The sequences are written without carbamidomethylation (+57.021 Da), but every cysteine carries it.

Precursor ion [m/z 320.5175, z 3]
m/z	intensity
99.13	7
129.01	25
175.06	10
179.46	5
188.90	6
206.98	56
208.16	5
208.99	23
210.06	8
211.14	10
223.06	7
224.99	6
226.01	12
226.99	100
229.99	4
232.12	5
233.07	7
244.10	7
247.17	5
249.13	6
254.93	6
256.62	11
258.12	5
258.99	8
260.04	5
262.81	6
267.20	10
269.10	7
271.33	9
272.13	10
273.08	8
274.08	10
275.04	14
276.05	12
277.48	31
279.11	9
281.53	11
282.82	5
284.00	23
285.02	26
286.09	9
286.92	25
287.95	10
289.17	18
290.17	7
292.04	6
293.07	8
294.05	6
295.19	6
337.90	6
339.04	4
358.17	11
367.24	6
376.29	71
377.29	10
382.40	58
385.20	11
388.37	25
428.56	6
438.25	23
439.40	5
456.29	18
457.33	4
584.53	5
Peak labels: 175.06: y1 +R, 289.17: y2 +N, 376.29: y3 +S, 337.90: y6^2+ +VAK, 277.48: y7^3+ +R, 385.20: b3 +ERV, 456.29: b4 +A, 272.13: y2-17, 358.17: y3-18, 269.10: b2-17, 367.24: b3-18, 438.25: b4-18, 258.12: a2, 377.29: y3 isotope, 439.40: b4-18 isotope, 457.33: b4 isotope
Possible peptides:
  ERVAKSNR (prob. 99%)
Modified residues: none; Molecular formula: C38H70N16O13; Calculated monoisotopic mass: 958.5308 Da; Bond coverage: 7 of 7; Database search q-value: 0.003; Termini: one end was not made by the enzyme

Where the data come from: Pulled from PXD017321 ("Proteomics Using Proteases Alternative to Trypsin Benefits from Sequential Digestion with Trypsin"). Taxon: Schizosaccharomyces pombe OY26. Instrument: LTQ Orbitrap Elite, CID. MS2 resolution: low (0.5 m/z tolerance).